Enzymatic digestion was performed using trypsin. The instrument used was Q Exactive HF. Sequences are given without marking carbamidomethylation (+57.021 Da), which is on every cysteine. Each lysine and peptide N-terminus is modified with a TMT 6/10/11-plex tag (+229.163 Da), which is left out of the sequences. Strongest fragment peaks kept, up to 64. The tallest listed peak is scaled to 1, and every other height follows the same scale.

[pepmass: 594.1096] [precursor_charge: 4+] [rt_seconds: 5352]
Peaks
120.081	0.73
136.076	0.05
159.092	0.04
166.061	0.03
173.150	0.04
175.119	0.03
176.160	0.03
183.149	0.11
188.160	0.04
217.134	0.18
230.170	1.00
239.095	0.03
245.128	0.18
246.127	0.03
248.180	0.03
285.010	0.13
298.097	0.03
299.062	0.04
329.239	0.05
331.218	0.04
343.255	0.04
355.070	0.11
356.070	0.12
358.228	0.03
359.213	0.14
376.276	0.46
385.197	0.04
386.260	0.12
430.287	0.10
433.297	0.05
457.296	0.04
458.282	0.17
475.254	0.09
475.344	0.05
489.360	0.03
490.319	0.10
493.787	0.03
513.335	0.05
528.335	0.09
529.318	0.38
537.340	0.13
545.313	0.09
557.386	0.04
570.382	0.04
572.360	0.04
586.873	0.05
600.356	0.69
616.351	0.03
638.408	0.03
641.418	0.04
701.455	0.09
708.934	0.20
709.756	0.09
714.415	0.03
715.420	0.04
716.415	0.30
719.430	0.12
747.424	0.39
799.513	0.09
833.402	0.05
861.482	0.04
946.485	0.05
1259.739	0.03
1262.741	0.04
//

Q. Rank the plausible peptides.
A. EVAAFPLPFVKPENK (prob. 0.99)

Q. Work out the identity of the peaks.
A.
- y1, 376.28
- y2, 490.32
- y4, 716.42
- y5++, 537.34
- y6++, 586.87
- y8++, 708.93
- b1, 359.21
- b2, 458.28
- b3, 529.32
- b4, 600.36
- b5, 747.42
- y5-H2O++, 528.34
- a1, 331.22
- a2, 430.29
- a4, 572.36
- a5, 719.43
- int(FP-CO), 217.13
- int(FP), 245.13
- int(PFVK), 701.46
- immonium F, 120.08
- cleaved tag, 230.17